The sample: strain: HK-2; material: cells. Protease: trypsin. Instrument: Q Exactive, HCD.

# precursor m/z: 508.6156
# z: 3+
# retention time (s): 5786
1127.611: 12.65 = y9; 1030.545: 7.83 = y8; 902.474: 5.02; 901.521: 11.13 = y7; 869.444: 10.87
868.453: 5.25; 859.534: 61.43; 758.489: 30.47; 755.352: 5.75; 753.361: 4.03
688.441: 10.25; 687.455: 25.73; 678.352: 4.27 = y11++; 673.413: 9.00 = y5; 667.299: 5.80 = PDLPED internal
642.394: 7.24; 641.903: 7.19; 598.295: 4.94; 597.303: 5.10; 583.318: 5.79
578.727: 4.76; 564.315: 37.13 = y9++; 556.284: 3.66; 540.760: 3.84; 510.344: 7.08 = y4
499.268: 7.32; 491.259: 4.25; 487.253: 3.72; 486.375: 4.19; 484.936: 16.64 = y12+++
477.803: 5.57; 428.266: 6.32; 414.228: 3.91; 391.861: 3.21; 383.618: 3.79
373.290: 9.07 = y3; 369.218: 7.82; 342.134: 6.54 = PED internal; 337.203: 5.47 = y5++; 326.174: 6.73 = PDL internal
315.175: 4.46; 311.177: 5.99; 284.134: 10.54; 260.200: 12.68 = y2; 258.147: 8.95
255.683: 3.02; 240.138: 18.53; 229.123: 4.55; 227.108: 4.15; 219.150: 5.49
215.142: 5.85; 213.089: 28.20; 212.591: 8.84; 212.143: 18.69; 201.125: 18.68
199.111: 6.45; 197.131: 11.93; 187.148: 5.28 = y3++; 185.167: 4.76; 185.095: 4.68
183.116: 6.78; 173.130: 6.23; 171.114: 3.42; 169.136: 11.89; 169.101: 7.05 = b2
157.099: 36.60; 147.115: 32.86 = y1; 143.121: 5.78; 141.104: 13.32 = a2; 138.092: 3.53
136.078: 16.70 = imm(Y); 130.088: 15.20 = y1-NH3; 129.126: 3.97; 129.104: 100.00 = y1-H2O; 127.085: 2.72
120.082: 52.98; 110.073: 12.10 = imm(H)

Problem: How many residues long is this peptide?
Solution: The peptide is 13 residues long.

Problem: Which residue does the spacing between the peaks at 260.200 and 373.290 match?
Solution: gap=113.090; residue=leucine or isoleucine (L/I); residue mass=113.084

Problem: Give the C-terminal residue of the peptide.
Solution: Lysine, i.e. K.

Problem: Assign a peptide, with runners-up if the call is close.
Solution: APDLPEDLYHLIK (firm)